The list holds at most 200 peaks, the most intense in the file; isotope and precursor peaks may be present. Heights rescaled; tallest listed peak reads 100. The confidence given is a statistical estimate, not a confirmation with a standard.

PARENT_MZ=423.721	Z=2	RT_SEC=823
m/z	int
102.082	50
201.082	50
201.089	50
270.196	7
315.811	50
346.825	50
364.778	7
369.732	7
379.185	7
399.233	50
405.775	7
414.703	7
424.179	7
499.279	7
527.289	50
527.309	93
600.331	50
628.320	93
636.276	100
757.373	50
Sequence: LREQTEA
Confidence: 0.99
Mods: none
Molecular formula: C34H59N11O14
Calculated mass: 845.4243 Da
Share of listed intensity explained: 46%
Peak labels:
201.089	y2-H2O
270.196	b2
379.185	b6^2
399.233	b3
414.703	parent-H2O^2
527.289	b4
600.331	a5
628.320	b5
757.373	b6

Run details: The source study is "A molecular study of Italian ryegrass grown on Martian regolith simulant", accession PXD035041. This sample is of Lolium multiflorum origin. The sample: material: root. The proteins were cleaved with trypsin. Spectrometer: TripleTOF 6600.